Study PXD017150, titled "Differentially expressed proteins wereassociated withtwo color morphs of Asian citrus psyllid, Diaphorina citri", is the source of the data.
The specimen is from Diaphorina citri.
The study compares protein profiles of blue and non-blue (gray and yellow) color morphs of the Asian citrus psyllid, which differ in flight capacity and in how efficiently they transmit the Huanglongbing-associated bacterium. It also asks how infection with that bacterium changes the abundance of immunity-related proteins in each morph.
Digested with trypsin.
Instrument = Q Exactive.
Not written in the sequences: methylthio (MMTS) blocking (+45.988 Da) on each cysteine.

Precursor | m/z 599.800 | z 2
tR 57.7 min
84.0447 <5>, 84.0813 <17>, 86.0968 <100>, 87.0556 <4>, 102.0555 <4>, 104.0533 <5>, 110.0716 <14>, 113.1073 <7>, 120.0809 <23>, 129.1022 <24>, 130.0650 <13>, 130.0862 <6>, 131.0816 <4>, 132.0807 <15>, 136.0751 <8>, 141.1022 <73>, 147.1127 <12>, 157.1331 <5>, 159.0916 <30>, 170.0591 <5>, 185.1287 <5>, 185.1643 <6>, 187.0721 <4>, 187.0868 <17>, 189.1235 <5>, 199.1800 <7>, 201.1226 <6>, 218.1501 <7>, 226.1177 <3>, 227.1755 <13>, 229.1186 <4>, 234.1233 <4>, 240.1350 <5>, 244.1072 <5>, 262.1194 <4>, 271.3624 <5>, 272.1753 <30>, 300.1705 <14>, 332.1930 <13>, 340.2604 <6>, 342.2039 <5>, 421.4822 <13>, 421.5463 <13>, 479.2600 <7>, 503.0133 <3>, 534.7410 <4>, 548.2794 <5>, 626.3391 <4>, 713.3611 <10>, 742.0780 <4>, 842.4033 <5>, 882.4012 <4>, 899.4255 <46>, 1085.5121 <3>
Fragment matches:
  147.1127 y1 +K
  218.1501 y2 +A
  332.1930 y3 +N
  479.2600 y4 +F
  713.3611 y6 +SF
  842.4033 y7 +E
  899.4255 y8 +G
  1085.5121 y9 +W
  300.1705 b2 +LW
  129.1022 y1-H2O
  130.0862 y1-NH3
  201.1226 y2-NH3
  882.4012 y8-NH3
  534.7410 y9-NH3^2
  272.1753 a2
  187.0721 int. GE
  234.1233 int. FN-CO
  244.1072 int. WG
  262.1194 int. FN
  84.0447 immonium E-H2O
  84.0813 immonium K-NH3
  86.0968 immonium L/I
  87.0556 immonium N
  102.0555 immonium E
  120.0809 immonium F
  159.0916 immonium W
Best candidate: LWGESFFNAK [confident, 99%]
PTMs: none; Elemental formula: C58H79N13O15; Share of listed intensity explained: 59%; Bonds covered: 8 of 9; Protein's organism: Diaphorina citri; Stretches of unproven order: S5-F6